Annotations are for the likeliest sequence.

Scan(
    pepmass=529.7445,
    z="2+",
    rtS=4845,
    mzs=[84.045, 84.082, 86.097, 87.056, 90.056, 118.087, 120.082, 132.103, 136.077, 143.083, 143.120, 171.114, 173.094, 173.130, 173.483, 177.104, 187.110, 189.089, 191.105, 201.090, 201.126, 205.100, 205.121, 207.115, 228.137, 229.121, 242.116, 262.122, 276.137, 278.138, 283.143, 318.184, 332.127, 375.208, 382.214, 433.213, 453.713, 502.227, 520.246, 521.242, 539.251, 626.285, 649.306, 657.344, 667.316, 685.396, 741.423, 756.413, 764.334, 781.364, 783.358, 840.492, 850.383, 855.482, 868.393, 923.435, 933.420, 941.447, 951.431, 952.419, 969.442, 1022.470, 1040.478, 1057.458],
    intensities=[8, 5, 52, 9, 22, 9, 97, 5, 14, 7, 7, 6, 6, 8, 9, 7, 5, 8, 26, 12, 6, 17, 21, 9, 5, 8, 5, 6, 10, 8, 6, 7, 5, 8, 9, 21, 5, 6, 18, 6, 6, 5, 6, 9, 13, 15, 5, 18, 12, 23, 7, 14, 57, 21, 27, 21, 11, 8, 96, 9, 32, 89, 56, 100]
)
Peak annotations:
90.056	y1
191.105	y2
278.138	y3
539.251	y5
626.285	y6
205.100	b2
318.184	b3
433.213	b4
520.246	b5
667.316	b6
781.364	b7
868.393	b8
969.442	b9
173.094	y2-H2O
521.242	y5-H2O
649.306	b6-H2O
764.334	b7-NH3
850.383	b8-H2O
951.431	b9-H2O
952.419	b9-NH3
177.104	a2
941.447	a9
143.120	internal GL-CO
171.114	internal GL
189.089	internal ST
201.126	internal LD-CO
229.121	internal LD
262.122	internal FN
86.097	imm L/I
87.056	imm N
120.082	imm F
What it could be:
  FGLDSFNSTA (high, 99%)
Mods: none
Monoisotopic mass: 1057.4716 Da
Matched intensity: 54%
Backbone bonds with an ion: 8 of 9
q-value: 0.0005
Source protein: Lysine-specific demethylase 3B (KDM3B, Q7LBC6)
Residues: 1255-1264
Observed mass: 1057.474 Da
Stretches of unproven order: F1-G2

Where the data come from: Sample source (organism): Homo sapiens. Experimental condition: run type: fraction series; strain: SK-N-MC expressing HLA-A*02:01; material: cells; health: Ewing sarcoma; treatment: untreated; extract: HLA class I peptides (bb7.2 immunoprecipitation); fraction: 2. Enzyme: none (no digestion step). Data acquired on Orbitrap Fusion.